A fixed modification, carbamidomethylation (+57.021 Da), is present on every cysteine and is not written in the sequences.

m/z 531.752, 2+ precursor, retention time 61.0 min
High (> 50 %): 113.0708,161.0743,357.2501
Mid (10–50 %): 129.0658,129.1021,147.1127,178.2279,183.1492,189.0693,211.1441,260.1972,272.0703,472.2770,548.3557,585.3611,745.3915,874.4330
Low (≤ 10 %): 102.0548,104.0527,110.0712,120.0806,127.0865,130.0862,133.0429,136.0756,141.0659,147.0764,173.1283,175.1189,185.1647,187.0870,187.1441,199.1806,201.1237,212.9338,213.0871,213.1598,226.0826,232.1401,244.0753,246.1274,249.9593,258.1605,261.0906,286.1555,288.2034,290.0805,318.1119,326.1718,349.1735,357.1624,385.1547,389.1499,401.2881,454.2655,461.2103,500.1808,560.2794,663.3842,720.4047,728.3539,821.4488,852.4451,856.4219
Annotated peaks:
ion	m/z
imm(E)	102.0548
imm(M)	104.0527
y1-H2O	129.1021
y1-NH3	130.0862
imm(C(cam))	133.0429
y1	147.1127
a2	161.0743
int. PL-CO	183.1492
b2	189.0693
int. PL	211.1441
int. DP	213.0871
y2	260.1972
int. ME	261.0906
int. EC-H2O	272.0703
int. EC	290.0805
b3	318.1119
int. IDP	326.1718
y3	357.2501
int. CID	389.1499
y4-H2O	454.2655
y4	472.2770
y5	585.3611
y6	745.3915
y7-H2O	856.4219
y7	874.4330
Best match: GMECIDPLK (firm)
Calculated mass: 1061.4886 Da
Explained intensity: 58%
Backbone bonds with an ion: 7 of 8
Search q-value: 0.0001
Precursor neutral mass: 1061.489 Da
Order taken from the database: G1-M2

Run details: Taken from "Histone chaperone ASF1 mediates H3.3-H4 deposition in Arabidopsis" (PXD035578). Biological source: Arabidopsis thaliana. Experimental condition: strain: Col-0; method: IP-MS, 140 min gradient, Orbitrap. The enzyme used for digestion was trypsin. Note that fragmentation was by HCD.